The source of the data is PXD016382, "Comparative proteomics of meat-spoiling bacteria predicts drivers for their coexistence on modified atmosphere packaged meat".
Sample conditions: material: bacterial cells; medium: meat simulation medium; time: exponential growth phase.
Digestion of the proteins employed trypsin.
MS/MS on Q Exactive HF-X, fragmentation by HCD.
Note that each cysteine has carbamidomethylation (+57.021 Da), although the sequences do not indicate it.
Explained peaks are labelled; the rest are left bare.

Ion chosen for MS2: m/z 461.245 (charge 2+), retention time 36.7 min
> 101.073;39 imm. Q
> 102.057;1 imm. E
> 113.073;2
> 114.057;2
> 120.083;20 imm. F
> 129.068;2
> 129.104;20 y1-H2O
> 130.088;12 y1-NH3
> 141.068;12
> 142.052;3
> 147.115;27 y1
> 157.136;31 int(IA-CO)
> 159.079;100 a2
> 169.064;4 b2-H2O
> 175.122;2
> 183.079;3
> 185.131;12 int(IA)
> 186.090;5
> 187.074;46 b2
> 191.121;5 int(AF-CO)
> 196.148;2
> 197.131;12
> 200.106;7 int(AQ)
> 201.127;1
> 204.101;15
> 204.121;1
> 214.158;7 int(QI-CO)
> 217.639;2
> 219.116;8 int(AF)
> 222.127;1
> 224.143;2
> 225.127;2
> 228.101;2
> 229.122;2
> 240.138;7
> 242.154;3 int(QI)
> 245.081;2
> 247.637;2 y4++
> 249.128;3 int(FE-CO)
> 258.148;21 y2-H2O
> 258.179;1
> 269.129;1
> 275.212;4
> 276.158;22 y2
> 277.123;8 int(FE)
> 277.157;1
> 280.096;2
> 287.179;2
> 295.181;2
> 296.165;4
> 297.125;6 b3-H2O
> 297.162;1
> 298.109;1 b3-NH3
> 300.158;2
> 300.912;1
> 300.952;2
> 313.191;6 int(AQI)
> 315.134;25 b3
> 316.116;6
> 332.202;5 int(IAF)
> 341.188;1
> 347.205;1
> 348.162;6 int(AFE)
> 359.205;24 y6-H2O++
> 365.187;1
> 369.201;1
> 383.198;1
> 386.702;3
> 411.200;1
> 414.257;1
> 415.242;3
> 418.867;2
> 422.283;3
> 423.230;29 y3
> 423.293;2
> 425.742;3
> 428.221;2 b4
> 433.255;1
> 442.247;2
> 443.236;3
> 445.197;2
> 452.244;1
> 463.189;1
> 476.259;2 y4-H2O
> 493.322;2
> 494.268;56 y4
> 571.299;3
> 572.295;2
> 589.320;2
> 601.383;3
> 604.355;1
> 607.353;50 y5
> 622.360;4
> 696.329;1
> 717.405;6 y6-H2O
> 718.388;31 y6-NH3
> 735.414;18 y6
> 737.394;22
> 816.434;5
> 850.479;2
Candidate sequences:
- DAQIAFEK (very high)
Cleavages seen: 6 of 7
Source protein: DNA-directed RNA polymerase subunit epsilon (rnpZA, A0A1D2KQ32)
Observed mass: 920.475 Da
Residues whose order the peaks leave open: D1-A2